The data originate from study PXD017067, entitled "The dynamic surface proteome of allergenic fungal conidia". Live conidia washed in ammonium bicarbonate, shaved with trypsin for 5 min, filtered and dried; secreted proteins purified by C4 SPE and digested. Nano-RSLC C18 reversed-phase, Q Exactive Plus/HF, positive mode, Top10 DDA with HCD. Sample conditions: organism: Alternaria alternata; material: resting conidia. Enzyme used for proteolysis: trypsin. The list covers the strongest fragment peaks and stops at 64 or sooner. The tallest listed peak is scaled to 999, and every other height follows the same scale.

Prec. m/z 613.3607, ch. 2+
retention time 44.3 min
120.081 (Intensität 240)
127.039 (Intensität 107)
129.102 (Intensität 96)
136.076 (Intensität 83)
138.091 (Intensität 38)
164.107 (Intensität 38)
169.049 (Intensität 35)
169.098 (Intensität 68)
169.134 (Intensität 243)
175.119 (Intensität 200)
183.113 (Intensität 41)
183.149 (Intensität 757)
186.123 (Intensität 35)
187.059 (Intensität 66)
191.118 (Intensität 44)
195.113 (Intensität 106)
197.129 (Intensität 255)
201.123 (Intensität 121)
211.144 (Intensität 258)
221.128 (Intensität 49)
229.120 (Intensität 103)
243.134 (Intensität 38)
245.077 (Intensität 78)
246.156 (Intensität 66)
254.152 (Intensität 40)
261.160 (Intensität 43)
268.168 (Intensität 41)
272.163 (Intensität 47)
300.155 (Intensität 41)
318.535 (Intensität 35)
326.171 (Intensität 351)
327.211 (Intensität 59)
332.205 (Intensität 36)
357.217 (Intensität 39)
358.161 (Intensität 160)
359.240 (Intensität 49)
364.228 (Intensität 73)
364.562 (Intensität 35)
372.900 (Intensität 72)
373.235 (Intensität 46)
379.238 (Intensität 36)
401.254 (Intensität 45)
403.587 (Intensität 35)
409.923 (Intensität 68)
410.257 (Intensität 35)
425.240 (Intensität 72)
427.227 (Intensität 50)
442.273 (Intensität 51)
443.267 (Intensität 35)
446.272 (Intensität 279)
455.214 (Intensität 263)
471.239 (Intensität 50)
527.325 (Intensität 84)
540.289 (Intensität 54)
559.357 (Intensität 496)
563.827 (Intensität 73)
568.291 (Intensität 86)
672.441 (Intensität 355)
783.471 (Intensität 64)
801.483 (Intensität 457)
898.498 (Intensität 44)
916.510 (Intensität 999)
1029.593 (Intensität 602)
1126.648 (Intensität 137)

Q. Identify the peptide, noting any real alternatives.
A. VPLDEIISIAR
Match probability: 0.99
Also possible: n/a

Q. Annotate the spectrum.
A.
- a2, 169.13
- y1, 175.12
- IS-H2O internal, 183.11
- PL-CO internal, 183.15
- b2, 197.13
- IS internal, 201.12
- PL internal, 211.14
- LD internal, 229.12
- EI internal, 243.13
- DE internal, 245.08
- y2, 246.16
- SIA-H2O internal, 254.15
- SIA internal, 272.16
- PLD internal, 326.17
- LDE internal, 358.16
- y3, 359.24
- b4, 425.24
- y4, 446.27
- PLDE internal, 455.21
- y5, 559.36
- y10(2+), 563.83
- y6, 672.44
- y7-H2O, 783.47
- y7, 801.48
- y8-H2O, 898.50
- y8, 916.51
- y9, 1029.59
- y10, 1126.65

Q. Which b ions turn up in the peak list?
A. b2 and b4.

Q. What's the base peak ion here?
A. The ion observed at m/z 916.510 is y8. It represents the last 8 residues (DEIISIAR), charge 1+.

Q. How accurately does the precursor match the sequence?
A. A theoretical m/z of 613.3612 puts the error at -0.8 ppm.